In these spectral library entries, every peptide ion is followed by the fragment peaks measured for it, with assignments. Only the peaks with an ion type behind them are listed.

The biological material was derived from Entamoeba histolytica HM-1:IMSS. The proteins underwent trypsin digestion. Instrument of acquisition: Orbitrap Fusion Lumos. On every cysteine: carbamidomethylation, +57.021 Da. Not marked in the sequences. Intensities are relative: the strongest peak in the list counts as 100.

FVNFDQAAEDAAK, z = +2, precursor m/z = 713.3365
214.119 8 int VN
218.150 8 y2
219.149 100 a2
234.124 26 int NF-CO
235.109 2 int FD-CO
244.093 4 int DQ
247.144 33 b2
262.119 13 int NF
263.103 2 int FD
289.187 11 y3
315.130 3 int DQA
316.114 4 int AED
361.187 26 b3
377.146 6 int NFD
386.167 3 int DQAA
387.151 4 int AAED
391.161 3 int FDQ
404.214 15 y4
462.198 2 int FDQA
480.261 3 a4
505.206 3 int NFDQ
508.256 2 b4
533.257 13 y5
604.294 22 y6
623.286 2 b5
675.330 27 y7
785.378 3 y8-H2O
786.362 15 y8-NH3
803.388 18 y8
900.406 2 y9-H2O
901.391 3 y9-NH3
918.415 44 y9
1065.484 24 y10
1161.518 2 y11-H2O
1162.503 9 y11-NH3
1179.527 44 y11
1278.594 3 y12
Confidence: very high

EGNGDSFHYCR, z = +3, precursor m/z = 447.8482
169.061 43 b2-H2O
172.072 15 int GN
175.119 22 y1
283.104 18 b3-H2O
285.135 7 int FH
318.140 82 y4^2
335.150 22 y2
340.125 8 b4-H2O
391.674 27 y5^2
435.190 49 y6^2
492.705 10 y7^2
498.213 100 y3
512.207 6 y8-H2O^2
521.213 25 y8^2
569.722 38 y9-NH3^2
598.233 25 y10-NH3^2
635.271 83 y4
782.339 16 y5
869.372 12 y6
Confidence: very high

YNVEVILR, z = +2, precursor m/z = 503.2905
136.076 100 imm. Y
175.119 20 y1
186.124 5 int NV-CO
199.180 5 int IL-CO
201.123 4 int VE-CO
214.118 3 int NV
227.175 4 int IL
229.118 7 int VE
250.119 8 a2
261.087 13 b2-NH3
271.177 6 y2-NH3
278.113 46 b2
288.203 6 y2
328.187 3 int VEV
377.181 3 b3
401.287 16 y3
500.355 41 y4
629.398 54 y5
728.465 57 y6
825.483 7 y7-NH3
842.508 26 y7
Confidence: very high

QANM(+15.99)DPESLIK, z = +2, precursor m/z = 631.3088
147.113 82 y1
172.108 23 a2
182.092 13 b2-H2O
183.077 8 b2-NH3
200.103 19 b2
260.197 32 y2
297.119 35 b3-NH3
373.282 10 y3
427.218 14 int PESL
444.156 12 b4-NH3
460.313 24 y4
558.198 22 b5-H2O
559.180 12 b5-NH3
622.302 36 precursor-H2O^2
686.408 100 y6
801.435 29 y7
871.317 12 b8-H2O
948.468 9 y8
984.408 15 b9-H2O
998.512 13 y9-CH4SO
1002.422 13 b9
1062.514 12 y9
Confidence: very high

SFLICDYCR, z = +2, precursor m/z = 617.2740
133.043 5 imm. C(cam)
136.076 11 imm. Y
158.092 2 y1-NH3
175.119 15 y1
199.180 19 int LI-CO
207.113 93 a2
227.175 5 int LI
233.165 3 int FL-CO
235.108 75 b2
261.160 2 int FL
276.065 3 int CD
298.114 6 y4-H2O^2
318.123 5 y2-NH3
335.149 4 y2
348.192 25 b3
387.139 4 y5^2
389.148 2 int ICD
439.129 2 int CDY
481.187 3 y3-NH3
498.213 27 y3
613.240 17 y4
756.242 6 y5-NH3
773.270 100 y5
886.353 70 y6
999.437 44 y7
Confidence: very high